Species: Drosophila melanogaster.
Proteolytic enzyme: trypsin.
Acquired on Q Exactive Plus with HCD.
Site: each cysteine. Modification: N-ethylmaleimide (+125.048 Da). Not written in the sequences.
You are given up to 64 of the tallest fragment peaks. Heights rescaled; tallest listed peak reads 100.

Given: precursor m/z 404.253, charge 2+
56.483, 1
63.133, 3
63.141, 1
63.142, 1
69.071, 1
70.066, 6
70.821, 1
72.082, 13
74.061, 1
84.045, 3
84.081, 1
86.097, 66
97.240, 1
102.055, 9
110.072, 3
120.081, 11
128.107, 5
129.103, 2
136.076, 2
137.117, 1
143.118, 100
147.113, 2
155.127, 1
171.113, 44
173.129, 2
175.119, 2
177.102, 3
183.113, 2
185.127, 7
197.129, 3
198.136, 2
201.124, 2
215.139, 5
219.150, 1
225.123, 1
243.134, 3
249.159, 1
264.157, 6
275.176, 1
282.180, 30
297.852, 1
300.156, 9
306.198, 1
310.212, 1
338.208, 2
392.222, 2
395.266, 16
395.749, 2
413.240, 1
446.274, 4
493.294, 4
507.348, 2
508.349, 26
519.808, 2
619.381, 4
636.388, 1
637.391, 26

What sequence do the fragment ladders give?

Since the precursor at m/z 404.253 has charge 2+, its neutral mass is 806.491 Da.

Take water plus a proton (19.018) as the start and read the y series from the C-terminus:
y1 185.127: +166.109 = R(+10.01)
y2 282.180: +97.053 = P
y3 395.266: +113.086 = L/I
y4 508.349: +113.083 = L/I
y5 637.391: +129.042 = E
From: last y ion; to: whole peptide (MH+); difference: 170.11 = a mass that would fit A + V, or G + L/I

b series, reading in from the N-terminus, initial value a proton (1.007):
b2 171.113: +170.106 = a mass that would fit A + V, or G + L/I
b3 300.156: +129.043 = E
b4 413.240: +113.084 = L/I
End of the b ladder to MH+ - H2O: 376.25 = a gap that this step does not resolve

Reading, N- to C-terminus: [gap 170.106]ELLPR[+10.0083] (unresolved stretches are given as masses). Any L could be I.

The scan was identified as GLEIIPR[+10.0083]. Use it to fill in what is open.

- GL: calculated 170.106, observed 170.106
The peptide's calculated mass is 806.489 Da.

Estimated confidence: confident
Ion assignments: y1 at 185.127; y2 at 282.180; y3 at 395.266; y4 at 508.349; y5 at 637.391; b2 at 171.113; b3 at 300.156; b4 at 413.240; y5-H2O at 619.381; a2 at 143.118; internal LE-CO at 215.139; internal LE-H2O at 225.123; internal LE at 243.134; Imm-P at 70.066; Imm-E-H2O at 84.045; Imm-L/I at 86.097; Imm-E at 102.055